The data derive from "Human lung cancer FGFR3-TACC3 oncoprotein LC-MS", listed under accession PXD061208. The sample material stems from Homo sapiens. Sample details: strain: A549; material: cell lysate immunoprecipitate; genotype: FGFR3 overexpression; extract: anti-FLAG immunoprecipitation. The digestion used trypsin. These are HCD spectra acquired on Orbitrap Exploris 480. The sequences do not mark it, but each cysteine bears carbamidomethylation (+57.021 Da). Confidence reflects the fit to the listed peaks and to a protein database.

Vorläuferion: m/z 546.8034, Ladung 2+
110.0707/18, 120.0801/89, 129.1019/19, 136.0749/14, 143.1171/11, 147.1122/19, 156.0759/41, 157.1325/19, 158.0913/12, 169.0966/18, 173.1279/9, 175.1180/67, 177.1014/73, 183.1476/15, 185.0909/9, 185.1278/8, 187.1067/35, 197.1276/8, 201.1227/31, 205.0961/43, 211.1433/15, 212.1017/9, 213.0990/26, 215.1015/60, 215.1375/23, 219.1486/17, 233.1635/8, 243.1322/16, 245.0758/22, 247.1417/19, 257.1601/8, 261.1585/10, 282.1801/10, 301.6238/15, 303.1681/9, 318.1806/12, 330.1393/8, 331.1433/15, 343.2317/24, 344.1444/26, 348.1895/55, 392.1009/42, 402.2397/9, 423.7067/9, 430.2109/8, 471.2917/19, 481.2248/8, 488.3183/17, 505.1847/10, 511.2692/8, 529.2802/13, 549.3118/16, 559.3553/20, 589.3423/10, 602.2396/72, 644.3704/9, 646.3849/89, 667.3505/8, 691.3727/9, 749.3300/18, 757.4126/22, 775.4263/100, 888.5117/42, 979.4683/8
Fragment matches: y1 at 175.1180 | y4 at 488.3183 | y5 at 559.3553 | y6 at 646.3849 | y7 at 775.4263 | y8 at 888.5117 | b2 at 205.0961 | b3 at 318.1806 | y1-NH3 at 158.0913 | y2-NH3 at 257.1601 | y4-NH3 at 471.2917 | y7-H2O at 757.4126 | a2 at 177.1014 | int(TL-H2O) at 197.1276 | int(TL) at 215.1375 | int(FL-CO) at 233.1635 | int(LE) at 243.1322 | int(FL) at 261.1585 | F immonium at 120.0801
First choice: GFLESATLVR
Match probability: 99%
Mods: none
Elemental formula: C49H81N13O15
Calculated mass: 1091.5975 Da
Mass error: -4.8 ppm
Explained intensity: 44%
Cleavages seen: 6 of 9
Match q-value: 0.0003
Source protein: Zinc finger protein 672 (ZNF672, Q499Z4)
Location: 235-244
Species: Homo sapiens
Observed mass: 1091.592 Da
Stretches of unproven order: G1-F2, T7-V9